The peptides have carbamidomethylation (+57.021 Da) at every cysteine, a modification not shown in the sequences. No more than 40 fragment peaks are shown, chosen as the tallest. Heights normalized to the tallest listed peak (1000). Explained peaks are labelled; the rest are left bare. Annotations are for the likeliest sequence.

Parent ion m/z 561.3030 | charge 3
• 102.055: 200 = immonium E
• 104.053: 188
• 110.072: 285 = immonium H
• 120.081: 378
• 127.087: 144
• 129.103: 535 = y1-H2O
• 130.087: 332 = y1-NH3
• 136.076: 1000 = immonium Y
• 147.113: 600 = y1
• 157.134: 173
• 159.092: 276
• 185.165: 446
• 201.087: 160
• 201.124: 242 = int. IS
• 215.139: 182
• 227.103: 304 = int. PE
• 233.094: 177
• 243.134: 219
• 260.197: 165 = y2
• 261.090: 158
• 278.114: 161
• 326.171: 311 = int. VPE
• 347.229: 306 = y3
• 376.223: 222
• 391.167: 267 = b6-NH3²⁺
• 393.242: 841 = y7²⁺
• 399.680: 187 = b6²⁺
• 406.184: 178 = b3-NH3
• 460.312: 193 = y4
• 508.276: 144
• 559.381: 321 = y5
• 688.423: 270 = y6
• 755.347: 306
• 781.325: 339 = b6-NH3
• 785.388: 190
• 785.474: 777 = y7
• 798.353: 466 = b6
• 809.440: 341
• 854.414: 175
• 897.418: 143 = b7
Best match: (carb)-KNHPYDVPEVISLK (prob. 80%); alternatively another sequence or form (prob. 20%)
Precursor neutral mass: 1680.887 Da

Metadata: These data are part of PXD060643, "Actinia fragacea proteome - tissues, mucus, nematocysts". Taxon: Actinia fragacea. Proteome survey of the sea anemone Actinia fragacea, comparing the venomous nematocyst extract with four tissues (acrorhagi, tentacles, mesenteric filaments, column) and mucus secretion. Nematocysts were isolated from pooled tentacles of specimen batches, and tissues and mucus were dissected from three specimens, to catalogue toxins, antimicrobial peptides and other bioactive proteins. Cleaved with trypsin. The instrument in this experiment was Q Exactive HF; ions were fragmented by HCD.